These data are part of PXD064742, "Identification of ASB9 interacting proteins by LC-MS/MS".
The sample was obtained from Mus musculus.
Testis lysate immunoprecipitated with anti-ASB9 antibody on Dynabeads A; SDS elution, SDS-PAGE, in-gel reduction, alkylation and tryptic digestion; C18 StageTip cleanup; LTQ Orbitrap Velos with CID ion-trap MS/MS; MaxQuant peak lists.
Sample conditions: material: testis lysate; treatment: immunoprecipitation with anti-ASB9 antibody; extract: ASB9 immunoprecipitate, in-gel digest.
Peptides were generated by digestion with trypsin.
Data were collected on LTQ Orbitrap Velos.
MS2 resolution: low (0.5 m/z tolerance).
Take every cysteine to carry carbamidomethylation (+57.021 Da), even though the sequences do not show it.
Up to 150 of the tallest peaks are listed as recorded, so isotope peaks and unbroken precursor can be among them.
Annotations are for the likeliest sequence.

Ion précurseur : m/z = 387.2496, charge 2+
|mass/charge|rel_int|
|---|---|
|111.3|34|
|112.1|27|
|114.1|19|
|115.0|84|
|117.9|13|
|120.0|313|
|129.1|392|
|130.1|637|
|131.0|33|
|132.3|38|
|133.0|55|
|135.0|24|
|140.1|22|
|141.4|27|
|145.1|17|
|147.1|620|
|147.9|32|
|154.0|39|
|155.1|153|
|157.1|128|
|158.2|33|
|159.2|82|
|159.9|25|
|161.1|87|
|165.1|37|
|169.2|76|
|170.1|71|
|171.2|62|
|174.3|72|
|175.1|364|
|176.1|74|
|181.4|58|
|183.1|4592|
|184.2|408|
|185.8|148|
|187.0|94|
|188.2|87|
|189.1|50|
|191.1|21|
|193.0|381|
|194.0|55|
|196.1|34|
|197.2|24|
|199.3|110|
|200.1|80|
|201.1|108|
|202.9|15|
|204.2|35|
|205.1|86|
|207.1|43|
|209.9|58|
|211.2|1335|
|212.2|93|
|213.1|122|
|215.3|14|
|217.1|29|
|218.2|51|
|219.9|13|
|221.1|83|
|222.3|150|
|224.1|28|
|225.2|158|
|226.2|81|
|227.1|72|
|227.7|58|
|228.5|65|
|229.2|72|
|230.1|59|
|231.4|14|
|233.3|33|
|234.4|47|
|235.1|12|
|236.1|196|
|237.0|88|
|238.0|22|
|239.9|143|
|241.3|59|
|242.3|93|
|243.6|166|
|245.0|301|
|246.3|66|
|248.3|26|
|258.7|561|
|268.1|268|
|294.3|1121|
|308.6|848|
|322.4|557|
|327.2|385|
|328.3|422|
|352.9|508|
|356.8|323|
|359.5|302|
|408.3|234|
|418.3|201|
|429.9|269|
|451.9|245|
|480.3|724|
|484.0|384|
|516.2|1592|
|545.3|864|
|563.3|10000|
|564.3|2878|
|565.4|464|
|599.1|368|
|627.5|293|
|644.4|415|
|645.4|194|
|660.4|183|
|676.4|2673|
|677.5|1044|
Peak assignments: 147.1 y1+ +K, 294.3 y2+ +F, 563.3 y5+ +GVL, 676.4 y6+ +I, 211.2 b2+ +PI, 268.1 b3+ +G, 480.3 b5+ +VL, 627.5 b6+ +F, 129.1 y1-H2O+, 130.1 y1-NH3+, 545.3 y5-H2O+, 183.1 a2+, 120.0 imm F, 564.3 y5+ M+1, 677.5 y6+ M+1
Putative IDs:
* PIGVLFK - 60%
Precursor neutral mass: 772.485 Da